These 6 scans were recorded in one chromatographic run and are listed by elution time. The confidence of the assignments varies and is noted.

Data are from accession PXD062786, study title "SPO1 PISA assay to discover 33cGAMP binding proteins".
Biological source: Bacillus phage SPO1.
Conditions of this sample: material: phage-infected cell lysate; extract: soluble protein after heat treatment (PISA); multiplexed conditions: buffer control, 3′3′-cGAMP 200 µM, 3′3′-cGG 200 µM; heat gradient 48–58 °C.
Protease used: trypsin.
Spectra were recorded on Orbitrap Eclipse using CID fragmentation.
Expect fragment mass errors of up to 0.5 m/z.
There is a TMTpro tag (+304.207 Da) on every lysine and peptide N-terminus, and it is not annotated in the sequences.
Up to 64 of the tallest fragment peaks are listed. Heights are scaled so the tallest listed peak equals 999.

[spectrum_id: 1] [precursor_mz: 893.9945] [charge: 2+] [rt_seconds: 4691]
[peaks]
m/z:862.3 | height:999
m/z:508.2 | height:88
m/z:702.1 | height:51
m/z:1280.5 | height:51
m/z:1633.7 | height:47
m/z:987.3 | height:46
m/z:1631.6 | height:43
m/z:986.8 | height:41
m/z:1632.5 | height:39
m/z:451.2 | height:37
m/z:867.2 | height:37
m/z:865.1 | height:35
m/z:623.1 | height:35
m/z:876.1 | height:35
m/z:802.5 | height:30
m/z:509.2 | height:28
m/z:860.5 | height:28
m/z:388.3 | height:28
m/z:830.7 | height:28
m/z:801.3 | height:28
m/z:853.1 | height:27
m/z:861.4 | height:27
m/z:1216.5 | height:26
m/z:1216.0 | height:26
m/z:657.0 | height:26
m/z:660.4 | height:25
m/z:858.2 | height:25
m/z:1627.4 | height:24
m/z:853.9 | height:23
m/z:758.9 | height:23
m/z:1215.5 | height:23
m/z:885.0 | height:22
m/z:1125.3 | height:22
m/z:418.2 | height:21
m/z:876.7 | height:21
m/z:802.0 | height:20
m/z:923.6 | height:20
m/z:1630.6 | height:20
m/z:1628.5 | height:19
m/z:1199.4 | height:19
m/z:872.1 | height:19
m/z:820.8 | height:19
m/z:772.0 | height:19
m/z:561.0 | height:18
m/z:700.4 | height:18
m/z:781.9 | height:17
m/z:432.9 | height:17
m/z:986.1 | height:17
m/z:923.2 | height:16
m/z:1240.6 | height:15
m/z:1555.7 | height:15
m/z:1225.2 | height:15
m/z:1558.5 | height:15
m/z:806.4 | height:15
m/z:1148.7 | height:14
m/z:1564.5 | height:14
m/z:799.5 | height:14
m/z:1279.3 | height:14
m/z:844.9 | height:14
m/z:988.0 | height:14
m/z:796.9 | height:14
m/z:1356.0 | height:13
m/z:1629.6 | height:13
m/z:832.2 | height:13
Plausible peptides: {"QGVLVSM[Oxidation]EN[Deamidated]GK": "uncertain"}
Identified fragments: 508.2 y2+ | 1280.5 y9-NH3+ | 451.2 y1+ | 623.1 y3+ | 509.2 y2+ isotope | 860.5 a6+ | 801.3 b5+ | 885.0 parent-H2O++

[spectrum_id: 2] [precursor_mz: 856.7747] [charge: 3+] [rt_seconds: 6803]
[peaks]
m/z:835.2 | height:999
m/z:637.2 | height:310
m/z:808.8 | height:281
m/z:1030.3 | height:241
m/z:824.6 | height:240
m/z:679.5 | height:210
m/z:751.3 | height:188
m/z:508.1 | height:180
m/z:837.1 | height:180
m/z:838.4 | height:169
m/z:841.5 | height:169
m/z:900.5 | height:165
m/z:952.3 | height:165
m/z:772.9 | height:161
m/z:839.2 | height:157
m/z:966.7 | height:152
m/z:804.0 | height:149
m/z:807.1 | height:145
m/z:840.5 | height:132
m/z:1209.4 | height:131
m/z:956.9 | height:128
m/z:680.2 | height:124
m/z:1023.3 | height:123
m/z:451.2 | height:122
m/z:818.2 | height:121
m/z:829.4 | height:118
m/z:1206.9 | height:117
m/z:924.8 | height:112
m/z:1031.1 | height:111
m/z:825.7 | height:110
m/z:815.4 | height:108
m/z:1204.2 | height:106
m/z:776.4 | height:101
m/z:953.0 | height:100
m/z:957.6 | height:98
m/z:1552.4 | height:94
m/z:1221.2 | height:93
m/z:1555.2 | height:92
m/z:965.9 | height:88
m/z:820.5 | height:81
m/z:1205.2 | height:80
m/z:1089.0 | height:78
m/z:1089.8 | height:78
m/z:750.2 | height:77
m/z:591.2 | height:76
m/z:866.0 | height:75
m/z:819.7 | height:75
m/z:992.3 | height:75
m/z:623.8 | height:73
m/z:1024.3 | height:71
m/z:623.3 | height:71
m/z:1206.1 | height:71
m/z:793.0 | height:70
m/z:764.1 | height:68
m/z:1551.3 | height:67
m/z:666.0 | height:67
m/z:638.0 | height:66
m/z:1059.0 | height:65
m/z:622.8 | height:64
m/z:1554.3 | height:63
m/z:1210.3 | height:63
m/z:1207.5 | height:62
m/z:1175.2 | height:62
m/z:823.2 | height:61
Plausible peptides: {"EM[Oxidation]VQAHGGDIWADSIEGK isolated at M+1": "secure"}
Identified fragments: 637.2 y3+ | 808.8 b12++ | 1030.3 b16++ | 679.5 b10++ | 508.1 y2+ | 837.1 y5+ | 900.5 b14-H2O++ | 952.3 y6+ | 772.9 b11++ | 1209.4 y8+ | 956.9 b15-H2O++ | 680.2 b3+ | 1023.3 y7+ | 451.2 y1+ | 776.4 y12++ | 965.9 b15++ | 750.2 y4+ | 866.0 b13++ | 1024.3 y7+ isotope | 623.3 b9++ | 638.0 y3+ isotope | 1210.3 y8+ isotope

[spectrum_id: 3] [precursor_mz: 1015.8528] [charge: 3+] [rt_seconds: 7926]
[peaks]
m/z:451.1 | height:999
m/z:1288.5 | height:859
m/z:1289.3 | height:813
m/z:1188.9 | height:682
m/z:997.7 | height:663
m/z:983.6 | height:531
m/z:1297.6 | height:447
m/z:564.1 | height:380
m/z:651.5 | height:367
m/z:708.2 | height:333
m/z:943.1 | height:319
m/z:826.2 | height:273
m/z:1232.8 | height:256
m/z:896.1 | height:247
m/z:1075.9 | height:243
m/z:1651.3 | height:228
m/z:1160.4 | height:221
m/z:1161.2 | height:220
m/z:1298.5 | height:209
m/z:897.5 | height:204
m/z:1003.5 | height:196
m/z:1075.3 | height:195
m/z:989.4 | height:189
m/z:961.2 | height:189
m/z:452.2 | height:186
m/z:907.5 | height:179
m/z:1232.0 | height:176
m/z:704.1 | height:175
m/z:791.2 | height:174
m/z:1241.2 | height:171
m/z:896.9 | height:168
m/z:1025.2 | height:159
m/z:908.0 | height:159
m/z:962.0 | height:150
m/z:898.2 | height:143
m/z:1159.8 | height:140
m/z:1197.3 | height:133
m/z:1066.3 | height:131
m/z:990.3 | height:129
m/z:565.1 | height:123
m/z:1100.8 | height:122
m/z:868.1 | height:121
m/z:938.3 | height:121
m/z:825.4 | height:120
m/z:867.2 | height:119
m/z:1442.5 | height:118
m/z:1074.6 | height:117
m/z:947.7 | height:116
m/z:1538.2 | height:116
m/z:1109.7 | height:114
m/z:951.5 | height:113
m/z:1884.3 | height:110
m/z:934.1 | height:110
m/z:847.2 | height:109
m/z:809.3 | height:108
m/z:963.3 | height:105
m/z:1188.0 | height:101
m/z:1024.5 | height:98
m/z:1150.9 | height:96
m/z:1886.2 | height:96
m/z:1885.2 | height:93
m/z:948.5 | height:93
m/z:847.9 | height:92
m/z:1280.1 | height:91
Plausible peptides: {"DGNIYAGNQDGQLYAYTSTGSLK isolated at M+1": "secure"}
Identified fragments: 451.1 y1+ | 1288.5 b22-H2O++ | 997.7 y7+ | 1297.6 b22++ | 564.1 y2+ | 651.5 y3+ | 708.2 y4+ | 943.1 b15++ | 826.2 b13++ | 1160.4 y8+ | 1075.3 b17++ | 452.2 y1+ isotope | 907.5 b14++ | 1232.0 b21-H2O++ | 704.1 b4+ | 1241.2 b21++ | 1025.2 y16++ | 1159.8 b19-H2O++ | 1197.3 b20++ | 565.1 y2+ isotope | 938.3 b6+ | 867.2 b5+ | 847.2 y13++ | 809.3 y5+ | 1024.5 b16++

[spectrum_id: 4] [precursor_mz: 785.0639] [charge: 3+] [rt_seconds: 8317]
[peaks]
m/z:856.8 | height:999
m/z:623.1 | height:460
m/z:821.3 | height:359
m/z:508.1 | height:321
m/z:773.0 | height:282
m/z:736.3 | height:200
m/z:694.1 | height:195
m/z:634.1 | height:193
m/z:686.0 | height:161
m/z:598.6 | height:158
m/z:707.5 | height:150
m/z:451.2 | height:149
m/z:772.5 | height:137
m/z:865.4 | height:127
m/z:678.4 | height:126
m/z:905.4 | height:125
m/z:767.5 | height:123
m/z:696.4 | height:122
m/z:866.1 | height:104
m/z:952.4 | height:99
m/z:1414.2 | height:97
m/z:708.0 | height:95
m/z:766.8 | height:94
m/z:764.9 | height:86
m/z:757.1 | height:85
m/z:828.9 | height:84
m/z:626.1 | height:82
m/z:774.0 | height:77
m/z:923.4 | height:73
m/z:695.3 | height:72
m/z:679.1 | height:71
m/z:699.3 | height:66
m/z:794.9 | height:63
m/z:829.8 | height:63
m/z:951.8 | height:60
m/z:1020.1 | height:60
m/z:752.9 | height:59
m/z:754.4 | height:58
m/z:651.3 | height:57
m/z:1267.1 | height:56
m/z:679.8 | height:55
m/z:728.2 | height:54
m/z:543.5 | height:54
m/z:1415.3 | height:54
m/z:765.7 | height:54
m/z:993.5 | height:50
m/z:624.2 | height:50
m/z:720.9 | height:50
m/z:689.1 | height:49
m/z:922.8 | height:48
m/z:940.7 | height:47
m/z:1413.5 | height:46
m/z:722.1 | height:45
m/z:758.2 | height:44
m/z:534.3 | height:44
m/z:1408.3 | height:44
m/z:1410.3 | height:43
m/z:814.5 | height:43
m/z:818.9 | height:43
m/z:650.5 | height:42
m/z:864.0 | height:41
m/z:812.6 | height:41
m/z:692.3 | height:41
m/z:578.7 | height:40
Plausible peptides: {"SN[Deamidated]GFELNEAFGSTADGK": "uncertain", "SNGFELN[Deamidated]EAFGSTADGK": "outside chance"}
Identified fragments for the leading candidate: 856.8 b14-H2O++ | 623.1 y3+ | 821.3 b13-H2O++ | 508.1 y2+ | 736.3 b11++ | 694.1 y4+ | 634.1 b9++ | 598.6 b8++ | 707.5 b10++ | 451.2 y1+ | 866.1 b14++ | 952.4 b16++ | 1414.2 b10+ | 757.1 y12++ | 923.4 b15++ | 695.3 y4+ isotope | 543.5 y8++ | 1415.3 b10+ isotope | 624.2 y3+ isotope

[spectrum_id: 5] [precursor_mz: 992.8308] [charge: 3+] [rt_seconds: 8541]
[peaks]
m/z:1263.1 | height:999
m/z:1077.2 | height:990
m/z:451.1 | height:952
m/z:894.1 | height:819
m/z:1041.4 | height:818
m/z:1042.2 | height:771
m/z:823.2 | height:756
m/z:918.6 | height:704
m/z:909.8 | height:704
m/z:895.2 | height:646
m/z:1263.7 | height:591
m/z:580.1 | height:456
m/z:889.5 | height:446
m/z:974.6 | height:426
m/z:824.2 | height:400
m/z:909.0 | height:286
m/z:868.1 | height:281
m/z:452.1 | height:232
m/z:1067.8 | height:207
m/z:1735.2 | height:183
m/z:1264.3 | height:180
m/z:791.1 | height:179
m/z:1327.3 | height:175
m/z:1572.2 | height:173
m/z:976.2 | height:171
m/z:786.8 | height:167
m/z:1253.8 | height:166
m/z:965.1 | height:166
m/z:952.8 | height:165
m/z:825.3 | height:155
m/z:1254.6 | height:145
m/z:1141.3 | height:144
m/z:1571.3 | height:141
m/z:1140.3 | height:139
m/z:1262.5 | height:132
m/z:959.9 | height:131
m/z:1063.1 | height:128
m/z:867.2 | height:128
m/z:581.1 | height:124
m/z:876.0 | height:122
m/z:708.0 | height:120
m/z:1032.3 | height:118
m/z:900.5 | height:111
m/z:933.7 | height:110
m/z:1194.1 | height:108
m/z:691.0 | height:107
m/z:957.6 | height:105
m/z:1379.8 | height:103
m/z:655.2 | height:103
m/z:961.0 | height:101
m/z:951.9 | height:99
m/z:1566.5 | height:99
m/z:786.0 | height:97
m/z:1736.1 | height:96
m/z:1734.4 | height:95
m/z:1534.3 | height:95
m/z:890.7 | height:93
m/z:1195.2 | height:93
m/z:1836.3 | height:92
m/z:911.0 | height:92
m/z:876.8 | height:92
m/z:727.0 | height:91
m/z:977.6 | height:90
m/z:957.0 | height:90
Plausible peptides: {"NVNSGLSSTYDEYTFVADQEK isolated at M+1": "secure"}
Identified fragments: 1263.1 b20++ | 1077.2 b17++ | 451.1 y1+ | 894.1 y5+ | 1041.4 b16++ | 823.2 y4+ | 918.6 b14++ | 580.1 y2+ | 889.5 b6+ | 824.2 y4+ isotope | 868.1 b13++ | 452.1 y1+ isotope | 1067.8 b17-H2O++ | 1327.3 b10+ | 976.2 b7+ or y6-NH3+ | 1253.8 b20-H2O++ | 1140.3 y7+ | 581.1 y2+ isotope | 708.0 y3+ | 1032.3 b16-H2O++ | 655.2 b10-H2O++ | 957.0 y13++

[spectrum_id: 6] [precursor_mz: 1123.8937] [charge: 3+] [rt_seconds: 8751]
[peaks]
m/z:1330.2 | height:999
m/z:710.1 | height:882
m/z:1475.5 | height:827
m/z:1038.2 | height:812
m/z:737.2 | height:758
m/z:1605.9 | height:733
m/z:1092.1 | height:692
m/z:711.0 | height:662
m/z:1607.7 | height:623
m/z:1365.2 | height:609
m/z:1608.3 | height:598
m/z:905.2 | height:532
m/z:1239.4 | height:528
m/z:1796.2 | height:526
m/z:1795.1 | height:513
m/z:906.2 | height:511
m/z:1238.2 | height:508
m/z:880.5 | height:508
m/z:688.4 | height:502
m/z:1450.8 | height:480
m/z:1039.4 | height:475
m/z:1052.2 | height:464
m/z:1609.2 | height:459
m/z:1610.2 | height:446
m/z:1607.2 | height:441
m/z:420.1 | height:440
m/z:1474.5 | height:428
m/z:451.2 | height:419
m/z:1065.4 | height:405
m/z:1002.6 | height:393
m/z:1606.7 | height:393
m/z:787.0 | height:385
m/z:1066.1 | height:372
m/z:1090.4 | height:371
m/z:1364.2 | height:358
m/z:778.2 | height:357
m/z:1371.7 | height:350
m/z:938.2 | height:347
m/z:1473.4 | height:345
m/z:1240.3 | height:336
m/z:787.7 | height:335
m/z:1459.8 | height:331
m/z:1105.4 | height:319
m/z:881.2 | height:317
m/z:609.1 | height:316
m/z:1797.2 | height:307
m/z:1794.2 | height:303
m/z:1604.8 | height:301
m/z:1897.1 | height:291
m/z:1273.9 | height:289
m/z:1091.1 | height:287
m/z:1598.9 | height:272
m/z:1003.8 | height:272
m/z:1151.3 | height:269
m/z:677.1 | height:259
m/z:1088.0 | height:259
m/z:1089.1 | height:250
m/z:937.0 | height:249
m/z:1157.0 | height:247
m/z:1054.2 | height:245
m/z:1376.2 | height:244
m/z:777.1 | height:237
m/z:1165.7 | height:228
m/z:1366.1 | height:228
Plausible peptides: {"DGSIVEWTGDEDADTPHSITN[Deamidated]ITSAK isolated at M+1": "probable", "DGSIVEWTGDEDADTPHSITNITSAK isolated at M+2": "outside chance"}
A deamidated peptide is hard to tell from a heavier isotope of the unmodified one.
Identified fragments for the leading candidate: 1330.2 b22++ | 710.1 y4+ | 1475.5 y25++ or b11-H2O+ | 737.2 y11++ | 1608.3 b12+ | 905.2 b6+ | 1239.4 y9+ | 1609.2 b12+ isotope | 420.1 b1+ | 451.2 y1+ | 1065.4 b17++ | 1002.6 y16++ | 1364.2 b10+ | 938.2 y6+ or y15++ | 1473.4 y11+ | 1240.3 y9+ isotope | 787.7 y12++ | 1459.8 b25++ | 881.2 y14++ | 609.1 y3+ | 1273.9 b21++ | 1091.1 b7+ | 677.1 b4+ | 1165.7 b19++